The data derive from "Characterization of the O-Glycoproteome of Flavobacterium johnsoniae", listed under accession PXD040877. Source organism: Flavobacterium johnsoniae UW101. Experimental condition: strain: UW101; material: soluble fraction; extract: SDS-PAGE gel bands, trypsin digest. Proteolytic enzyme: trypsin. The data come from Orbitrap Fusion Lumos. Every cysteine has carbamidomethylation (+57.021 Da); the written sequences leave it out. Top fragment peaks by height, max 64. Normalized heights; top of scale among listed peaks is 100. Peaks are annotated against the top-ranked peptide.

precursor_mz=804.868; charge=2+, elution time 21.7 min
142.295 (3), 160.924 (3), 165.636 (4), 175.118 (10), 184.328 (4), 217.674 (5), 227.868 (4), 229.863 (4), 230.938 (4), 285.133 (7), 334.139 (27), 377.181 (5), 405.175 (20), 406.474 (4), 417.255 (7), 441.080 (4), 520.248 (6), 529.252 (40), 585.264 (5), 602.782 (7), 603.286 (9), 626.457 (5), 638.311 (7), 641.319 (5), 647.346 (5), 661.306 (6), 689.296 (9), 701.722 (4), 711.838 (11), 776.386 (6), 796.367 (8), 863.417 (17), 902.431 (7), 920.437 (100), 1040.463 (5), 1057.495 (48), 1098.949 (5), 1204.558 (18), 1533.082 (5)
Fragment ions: 175.118 y(1); 285.133 internal FH; 334.139 b(3); 377.181 a(4); 405.175 b(4); 417.255 y(3); 520.248 y(9)-H2O(2+); 529.252 y(9)(2+); 602.782 y(10)(2+); 603.286 y(10)(2+) iso1; 638.311 y(11)(2+); 647.346 y(5); 661.306 a(6); 689.296 b(6); 711.838 y(12)(2+); 776.386 y(6); 863.417 y(7); 902.431 y(8)-H2O; 920.437 y(8); 1040.463 y(9)-NH3; 1057.495 y(9); 1204.558 y(10)
Best candidate: ADFAFHGSETENKR
ID confidence: 99%
Formula: C69H101N21O24
Share of listed intensity explained: 83%
Protein match: Oxidoreductase domain protein (Fjoh_2141, A5FHZ9)
Residues: 153-166